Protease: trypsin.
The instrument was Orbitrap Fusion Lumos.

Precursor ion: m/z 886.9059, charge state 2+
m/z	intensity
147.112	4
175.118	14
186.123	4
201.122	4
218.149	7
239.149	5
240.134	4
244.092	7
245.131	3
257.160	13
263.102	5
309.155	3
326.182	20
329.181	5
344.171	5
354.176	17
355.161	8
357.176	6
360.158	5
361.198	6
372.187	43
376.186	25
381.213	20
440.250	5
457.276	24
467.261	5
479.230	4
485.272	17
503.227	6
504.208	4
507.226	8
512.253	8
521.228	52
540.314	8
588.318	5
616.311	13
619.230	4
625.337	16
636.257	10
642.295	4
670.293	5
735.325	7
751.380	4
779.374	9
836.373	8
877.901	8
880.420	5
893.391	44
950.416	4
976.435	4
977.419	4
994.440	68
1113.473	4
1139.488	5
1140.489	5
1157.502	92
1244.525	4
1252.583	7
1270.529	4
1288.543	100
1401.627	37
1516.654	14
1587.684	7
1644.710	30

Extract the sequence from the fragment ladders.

In neutral form, the 2+ precursor at m/z 886.9059 has a mass of 1771.797 Da.

y fragments, read from the C-terminus, starting with one water and one proton (19.018):
y1 175.118: +156.100 = R
y2 361.198: +186.080 = W
y3 521.228: +160.030 = C(+57.02)
y4 636.257: +115.029 = D
y5 735.325: +99.068 = V
y6 836.373: +101.048 = T
y7 893.391: +57.018 = G
y8 994.440: +101.049 = T
y9 1157.502: +163.062 = Y
y10 1288.543: +131.041 = M
y11 1401.627: +113.084 = L/I
y12 1516.654: +115.027 = D
y13 1587.684: +71.030 = A
y14 1644.710: +57.026 = G
From the final y ion to the full peptide (MH+): 128.09 = K

In the b series, reading runs from the N-terminus and begins at a proton (1.007):
b2 186.123: +185.116 = perhaps G + K (order unknown)
b3 257.160: +71.037 = A
b4 372.187: +115.027 = D
b5 485.272: +113.085 = L/I
b6 616.311: +131.039 = M
b7 779.374: +163.063 = Y
b8 880.420: +101.046 = T
b? 1252.583: +372.163 = possibly W + W
Step from the last b ion to MH+ less water: 502.21 = residues left unassigned

The match is KGADIMYTGTVDC[+57.0215]WR (calculated mass 1771.802 Da). The steps do not tell L from I, so the letters chosen there are not shown by the ladders.

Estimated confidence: 99%
Interpreted peaks:
- y10, 1288.543
- y9, 1157.502
- y8, 994.440
- y3, 521.228
- y7, 893.391
- b4, 372.187
- y11, 1401.627
- y14, 1644.710
- a5, 457.276
- b5, 485.272
- b4-H2O, 354.176
- y12, 1516.654
- y1, 175.118
- b6, 616.311
- b3, 257.160
- y4, 636.257
- b7, 779.374
- b4-NH3, 355.161
- y6, 836.373
- precursor-H2O(2+), 877.901
- int. GAD, 244.092
- y13, 1587.684
- b12, 1252.583
- y5, 735.325
- y2, 361.198
- int. GADI, 357.176
- a6, 588.318
- int. DIM, 360.158
- y9-H2O+i, 1140.489
- b3-H2O, 239.149
- b5-H2O, 467.261
- b8, 880.420
- y9-H2O, 1139.488
- y2-NH3, 344.171
- b2, 186.123
- y8-NH3, 977.419
- a7, 751.380
- y10-H2O, 1270.529
- b3-NH3, 240.134
- y4-NH3, 619.230
- int. TV, 201.122
- y8-H2O, 976.435
- int. IM, 245.131